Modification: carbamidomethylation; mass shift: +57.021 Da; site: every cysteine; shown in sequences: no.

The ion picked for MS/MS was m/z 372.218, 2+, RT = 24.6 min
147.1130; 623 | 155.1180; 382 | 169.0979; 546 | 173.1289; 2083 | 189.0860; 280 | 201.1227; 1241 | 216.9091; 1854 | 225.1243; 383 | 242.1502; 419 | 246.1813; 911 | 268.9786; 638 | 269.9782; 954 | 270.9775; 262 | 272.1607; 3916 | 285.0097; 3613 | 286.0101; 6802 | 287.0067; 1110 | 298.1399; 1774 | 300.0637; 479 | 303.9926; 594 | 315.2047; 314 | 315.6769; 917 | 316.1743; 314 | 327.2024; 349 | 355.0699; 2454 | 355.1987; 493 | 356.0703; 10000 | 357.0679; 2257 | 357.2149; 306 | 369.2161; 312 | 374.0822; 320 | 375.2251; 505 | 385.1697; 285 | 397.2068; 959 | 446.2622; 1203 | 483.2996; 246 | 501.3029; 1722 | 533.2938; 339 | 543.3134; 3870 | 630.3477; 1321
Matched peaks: 147.1130 (y1), 246.1813 (y2), 375.2251 (y3), 446.2622 (y4), 543.3134 (y5), 272.1607 (y5^2+), 630.3477 (y6), 315.6769 (y6^2+), 201.1227 (b2), 369.2161 (b4), 357.2149 (y3-H2O), 173.1289 (a2), 298.1399 (internal PAE), 385.1697 (internal SPAE), 397.2068 (internal PAEV)
Candidates, best first: {"LSPAEVK": "99%"}
Modified residues: none; Protein's organism: Danio rerio; Order not fixed by the main ion series: none

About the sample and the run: Material from Danio rerio was analysed. Sample conditions: material: photoreceptor outer segments (retina); genotype: bbs1 knockout; time: adult, 5 months; extract: sucrose gradient enriched outer segments. Peptides were produced with trypsin as the protease. MS/MS on Q Exactive HF, fragmentation by HCD.